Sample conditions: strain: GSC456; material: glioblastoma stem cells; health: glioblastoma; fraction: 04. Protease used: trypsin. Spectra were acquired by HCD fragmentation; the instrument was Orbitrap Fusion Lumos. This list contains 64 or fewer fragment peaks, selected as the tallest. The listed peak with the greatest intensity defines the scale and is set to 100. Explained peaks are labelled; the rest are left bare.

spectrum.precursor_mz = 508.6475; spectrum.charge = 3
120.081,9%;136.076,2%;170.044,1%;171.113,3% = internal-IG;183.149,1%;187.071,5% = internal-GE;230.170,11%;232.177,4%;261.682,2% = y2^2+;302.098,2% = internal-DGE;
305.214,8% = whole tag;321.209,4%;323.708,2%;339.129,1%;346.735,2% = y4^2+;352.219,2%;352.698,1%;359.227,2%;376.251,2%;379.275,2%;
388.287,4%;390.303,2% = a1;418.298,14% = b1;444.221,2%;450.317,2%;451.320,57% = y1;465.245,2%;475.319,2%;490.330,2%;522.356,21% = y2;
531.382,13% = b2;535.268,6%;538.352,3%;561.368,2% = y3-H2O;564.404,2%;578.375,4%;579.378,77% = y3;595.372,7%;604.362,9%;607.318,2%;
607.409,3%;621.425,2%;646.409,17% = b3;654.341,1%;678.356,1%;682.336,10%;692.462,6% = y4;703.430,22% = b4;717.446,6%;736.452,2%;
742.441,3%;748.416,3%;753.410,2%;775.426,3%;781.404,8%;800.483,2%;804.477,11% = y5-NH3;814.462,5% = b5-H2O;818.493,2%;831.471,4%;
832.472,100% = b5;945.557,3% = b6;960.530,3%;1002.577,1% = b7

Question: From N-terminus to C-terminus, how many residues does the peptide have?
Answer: It has 9 residues.

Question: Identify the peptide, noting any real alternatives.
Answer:
1) [TMTpro]-LLDGEIGAK[TMTpro] (0.99)